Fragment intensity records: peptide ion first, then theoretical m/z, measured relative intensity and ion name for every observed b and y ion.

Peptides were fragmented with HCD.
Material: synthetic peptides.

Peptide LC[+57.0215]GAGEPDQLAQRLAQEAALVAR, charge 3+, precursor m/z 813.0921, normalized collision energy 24
	(1162.592,4) y22^2
	(1082.577,91) y21^2
	(1054.066,12) y20^2
	(1018.548,41) y19^2
	(990.037,8) y18^2
	(925.516,100) y17^2
	(919.447,1) b17^2
	(857.484,3) y8
	(819.476,9) y15^2
	(755.378,2) b14^2
	(729.425,1) y7
	(698.905,4) y13^2
	(663.386,3) y12^2
	(600.383,2) y6
	(599.357,2) y11^2
	(588.245,18) b6
	(529.346,2) y5
	(459.202,4) b5
	(402.181,11) b4
	(331.143,12) b3
	(274.122,40) b2

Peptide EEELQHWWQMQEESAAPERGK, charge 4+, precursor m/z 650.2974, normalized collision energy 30
	(1073.522,14) y10
	(944.480,17) y9
	(823.883,11) y14^2
	(815.437,37) y8
	(780.699,8) y19^3
	(766.337,8) b6
	(763.330,6) b11^2
	(730.844,20) y13^2
	(728.405,19) y7
	(666.814,38) y12^2
	(657.368,30) y6
	(601.294,18) y11^2
	(586.331,100) y5
	(537.265,14) y10^2
	(472.743,8) y9^2
	(444.879,4) y12^3
	(408.222,11) y8^2
	(364.706,4) y7^2
	(329.188,15) y6^2
	(293.669,25) y5^2
	(259.092,12) b2
	(204.134,4) y2
	(147.113,15) y1

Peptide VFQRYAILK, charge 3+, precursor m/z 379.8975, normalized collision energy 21
	(891.541,1) y7
	(878.488,1) b7
	(765.404,1) b6
	(694.367,1) b5
	(607.381,1) y5
	(519.808,100) y8^2
	(446.274,53) y7^2
	(444.318,1) y4
	(383.206,1) b6^2
	(382.245,2) y6^2
	(373.281,2) y3
	(347.687,1) b5^2
	(266.156,1) b4^2
	(260.197,6) y2
	(247.144,4) b2
	(147.113,8) y1

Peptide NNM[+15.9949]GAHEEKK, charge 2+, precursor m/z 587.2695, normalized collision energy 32
	(1027.426,20) b9
	(945.446,48) y8
	(899.331,31) b8
	(798.410,90) y7
	(770.289,16) b7
	(741.389,18) y6
	(670.352,45) y5
	(641.246,14) b6
	(533.293,27) y4
	(530.248,41) y9^2
	(473.227,30) y8^2
	(404.250,19) y3
	(376.129,19) b3
	(275.208,57) y2
	(229.093,55) b2
	(147.113,100) y1

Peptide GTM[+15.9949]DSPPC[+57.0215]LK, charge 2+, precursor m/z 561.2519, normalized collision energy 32
	(963.427,11) y8
	(816.392,38) y7
	(701.365,38) y6
	(614.333,100) y5
	(532.741,5) y9^2
	(517.280,20) y4
	(508.171,6) b5
	(482.217,27) y8^2
	(421.139,4) b4
	(420.228,7) y3
	(306.112,5) b3
	(260.197,8) y2
	(159.076,11) b2
	(147.113,15) y1

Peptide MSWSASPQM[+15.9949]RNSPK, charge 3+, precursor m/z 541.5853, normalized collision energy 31
	(1218.590,3) y11
	(1131.557,2) y10
	(1060.520,5) y9
	(748.377,6) y6
	(746.354,61) y13^2
	(702.838,59) y12^2
	(609.798,100) y11^2
	(566.282,35) y10^2
	(563.228,1) b5
	(530.764,28) y9^2
	(487.248,28) y8^2
	(445.241,1) y4
	(438.721,2) y7^2
	(405.159,2) b3
	(331.198,3) y3
	(244.166,16) y2
	(219.080,22) b2
	(147.113,10) y1

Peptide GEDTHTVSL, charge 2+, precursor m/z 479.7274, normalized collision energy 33
	(827.353,18) b8
	(772.384,16) y7
	(740.321,22) b7
	(657.357,5) y6
	(641.253,42) b6
	(556.309,7) y5
	(540.205,17) b5
	(419.250,1) y4
	(403.146,2) b4
	(321.130,1) b6^2
	(302.098,4) b3
	(219.134,100) y2
	(187.071,40) b2
	(132.102,81) y1
	(110.071,13) immonium H

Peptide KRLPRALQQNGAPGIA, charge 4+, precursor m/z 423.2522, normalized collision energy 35
	(744.431,80) b14^2
	(715.921,3) b13^2
	(667.394,100) b12^2
	(631.876,69) b11^2
	(603.365,7) b10^2
	(599.315,7) y7
	(546.343,15) b9^2
	(485.272,4) y6
	(482.314,19) b8^2
	(428.250,2) y5
	(421.586,34) b11^3
	(418.285,3) b7^2
	(402.579,9) b10^3
	(398.287,2) b3
	(364.565,3) b9^3
	(357.213,9) y4
	(321.879,2) b8^3
	(285.203,1) b2
	(203.139,6) y2
	(199.647,1) b3^2

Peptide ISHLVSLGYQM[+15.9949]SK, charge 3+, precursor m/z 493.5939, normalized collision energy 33
	(929.440,8) y8
	(842.408,9) y7
	(807.472,29) b8
	(672.302,44) y5
	(637.367,95) b6
	(550.335,47) b5
	(509.239,88) y4
	(485.771,8) b9^2
	(451.266,71) b4
	(421.707,8) y7^2
	(381.180,52) y3
	(365.165,13) y6^2
	(338.182,100) b3
	(336.655,21) y5^2
	(319.187,5) b6^2
	(234.145,27) y2
	(201.123,33) b2
	(147.113,46) y1